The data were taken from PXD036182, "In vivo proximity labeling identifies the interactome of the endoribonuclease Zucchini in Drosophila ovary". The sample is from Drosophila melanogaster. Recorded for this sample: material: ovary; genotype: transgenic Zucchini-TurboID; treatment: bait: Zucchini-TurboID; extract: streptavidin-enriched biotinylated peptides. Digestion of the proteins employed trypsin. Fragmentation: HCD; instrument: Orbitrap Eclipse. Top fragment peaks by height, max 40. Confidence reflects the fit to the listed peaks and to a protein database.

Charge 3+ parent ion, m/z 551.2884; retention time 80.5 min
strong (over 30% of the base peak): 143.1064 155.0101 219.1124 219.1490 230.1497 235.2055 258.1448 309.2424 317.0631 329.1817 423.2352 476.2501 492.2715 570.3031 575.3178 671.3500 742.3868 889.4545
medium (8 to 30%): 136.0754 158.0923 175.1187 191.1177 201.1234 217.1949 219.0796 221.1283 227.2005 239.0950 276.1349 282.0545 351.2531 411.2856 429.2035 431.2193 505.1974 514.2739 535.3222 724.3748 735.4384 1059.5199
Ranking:
  [Carbamidomethyl]-TVAFVSTFATFFTR [likely]
Precursor neutral mass: 1650.843 Da
Fragment annotation: y(1)-NH3+ at 158.0923 | y(1)+ at 175.1187 | int. AF-CO at 191.1177 | int. AF at 219.1124 | a(2)+ at 230.1497 | b(2)+ at 258.1448 | b(3)+ at 329.1817 | y(3)+ at 423.2352 | b(4)+ at 476.2501 | y(4)+ at 570.3031 | b(5)+ at 575.3178 | y(5)+ at 671.3500 | y(6)-H2O+ at 724.3748 | y(6)+ at 742.3868 | y(7)+ at 889.4545 | y(9)-H2O+ at 1059.5199